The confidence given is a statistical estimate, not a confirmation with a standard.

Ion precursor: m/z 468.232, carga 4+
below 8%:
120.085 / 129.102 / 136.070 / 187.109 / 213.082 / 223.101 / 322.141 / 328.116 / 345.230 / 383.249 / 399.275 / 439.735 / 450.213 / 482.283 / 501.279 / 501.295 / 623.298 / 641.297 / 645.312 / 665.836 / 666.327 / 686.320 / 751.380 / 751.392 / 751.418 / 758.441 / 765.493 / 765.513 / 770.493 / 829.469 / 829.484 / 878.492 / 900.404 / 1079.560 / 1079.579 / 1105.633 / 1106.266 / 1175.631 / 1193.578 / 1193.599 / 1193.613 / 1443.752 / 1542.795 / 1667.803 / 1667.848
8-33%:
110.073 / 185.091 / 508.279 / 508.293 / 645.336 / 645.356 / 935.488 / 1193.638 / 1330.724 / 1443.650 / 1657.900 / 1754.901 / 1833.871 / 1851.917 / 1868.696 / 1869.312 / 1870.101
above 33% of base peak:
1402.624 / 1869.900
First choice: DPDVLHNSYALHGIRY (0.99)
Mods: none | Elemental formula: C84H124N24O25 | Theoretical neutral mass: 1868.9169 Da | Explained intensity: 29% | Cleavages seen: 10 of 15 | Protein: Uncharacterized protein KIAA2013 (KIAA2013, Q8IYS2)
Fragment matches: y4 at 508.293; y5 at 645.356; y6 at 758.441; y7 at 829.469; y9 at 1079.560; y10 at 1193.613; y11 2+ at 665.836; y12 at 1443.752; y13 at 1542.795; y15 at 1754.901; b3 at 328.116; b13-NH3 at 1402.624; a2 at 185.091; internal SYA at 322.141; immonium H at 110.073

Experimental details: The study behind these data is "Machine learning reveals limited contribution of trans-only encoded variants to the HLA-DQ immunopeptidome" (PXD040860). In terms of species, the sample is from Homo sapiens. Sample details: run type: fraction series; strain: IHW09072; material: HLA-homozygous B lymphoblastoid cells; medium: RPMI with 15% fetal bovine serum and sodium pyruvate; extract: HLA-DQ-bound peptides (SPVL3 antibody affinity eluate); fraction: RP-HPLC fraction 21. These peptides were analyzed without prior protease digestion. Note that the instrument was TripleTOF 5600.